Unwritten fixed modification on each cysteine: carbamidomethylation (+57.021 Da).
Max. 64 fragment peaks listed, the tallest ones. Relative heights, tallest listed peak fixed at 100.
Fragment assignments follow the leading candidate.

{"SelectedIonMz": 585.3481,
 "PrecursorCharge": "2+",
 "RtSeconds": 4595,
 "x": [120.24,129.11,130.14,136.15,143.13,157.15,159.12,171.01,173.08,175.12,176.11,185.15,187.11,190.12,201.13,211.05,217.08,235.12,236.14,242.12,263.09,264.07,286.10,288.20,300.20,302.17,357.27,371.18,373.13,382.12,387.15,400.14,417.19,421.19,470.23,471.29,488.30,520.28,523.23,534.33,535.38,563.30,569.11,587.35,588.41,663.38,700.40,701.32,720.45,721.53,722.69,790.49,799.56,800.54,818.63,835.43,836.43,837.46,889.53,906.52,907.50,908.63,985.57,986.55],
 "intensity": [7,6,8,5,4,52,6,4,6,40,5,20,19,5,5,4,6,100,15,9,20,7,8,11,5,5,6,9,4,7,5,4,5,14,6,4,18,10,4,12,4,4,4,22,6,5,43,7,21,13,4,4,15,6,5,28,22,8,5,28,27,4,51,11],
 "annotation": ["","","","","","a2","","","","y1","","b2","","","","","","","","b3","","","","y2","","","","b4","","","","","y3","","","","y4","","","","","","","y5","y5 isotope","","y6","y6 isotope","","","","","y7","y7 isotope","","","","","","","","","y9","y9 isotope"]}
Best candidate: AIGEVIVAELR (confidence 99%)
PTMs: none; Cleavages seen: 9 of 10; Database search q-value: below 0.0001; Protein match: (S)-3-amino-2-methylpropionate transaminase (gabT, A0R6V5); Precursor neutral mass: 1168.682 Da; Order not shown by the fragments: A1-I2

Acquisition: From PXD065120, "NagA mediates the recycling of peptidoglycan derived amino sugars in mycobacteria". Sample: Mycolicibacterium smegmatis. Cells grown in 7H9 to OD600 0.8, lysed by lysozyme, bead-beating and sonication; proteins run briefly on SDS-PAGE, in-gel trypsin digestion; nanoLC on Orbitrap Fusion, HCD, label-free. The sample: material: whole cells; medium: Middlebrook 7H9; time: mid-exponential phase (OD600 0.8); genotype: nagA deletion mutant. Digestion of the proteins employed trypsin. Spectra were acquired on Orbitrap Fusion. MS2 resolution: low (0.5 m/z tolerance).